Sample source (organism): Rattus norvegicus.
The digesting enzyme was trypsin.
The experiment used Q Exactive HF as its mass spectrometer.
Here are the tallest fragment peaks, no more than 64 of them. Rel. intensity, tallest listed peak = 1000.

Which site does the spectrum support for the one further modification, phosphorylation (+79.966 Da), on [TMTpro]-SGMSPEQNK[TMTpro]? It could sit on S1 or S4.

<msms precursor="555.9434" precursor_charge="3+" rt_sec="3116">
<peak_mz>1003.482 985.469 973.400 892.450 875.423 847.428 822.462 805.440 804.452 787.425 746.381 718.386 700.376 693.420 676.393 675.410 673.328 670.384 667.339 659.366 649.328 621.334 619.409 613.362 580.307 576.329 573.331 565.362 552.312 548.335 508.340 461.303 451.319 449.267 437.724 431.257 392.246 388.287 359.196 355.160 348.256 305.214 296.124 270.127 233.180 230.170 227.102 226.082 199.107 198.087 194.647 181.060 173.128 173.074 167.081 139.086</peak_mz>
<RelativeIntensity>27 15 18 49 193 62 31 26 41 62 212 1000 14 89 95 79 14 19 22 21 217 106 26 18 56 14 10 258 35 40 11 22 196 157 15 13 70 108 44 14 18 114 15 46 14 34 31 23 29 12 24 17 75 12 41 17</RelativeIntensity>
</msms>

S4 is the site: [TMTpro]-SGMS[Phospho]PEQNK[TMTpro]. The site that agrees with b1 at 392.246, b2 at 449.267 and b3 at 580.307 is S4 and not S1.

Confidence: 99%
Peak annotations:
mz,ion
451.319,y1 +K[TMTpro]
565.362,y2 +N
693.420,y3 +Q
822.462,y4 +E
392.246,b1 +[TMTpro]-S
449.267,b2 +G
580.307,b3 +M
973.400,b6 +S[Phospho]PE
548.335,y2-NH3
675.410,y3-H2O
676.393,y3-NH3
804.452,y4-H2O
805.440,y4-NH3
431.257,b2-H2O
649.328,b4-H3PO4
746.381,b5-H3PO4
875.423,b6-H3PO4
1003.482,b7-H3PO4
552.312,a3
199.107,int PE-CO
227.102,int PE
355.160,int PEQ
305.214,cleaved tag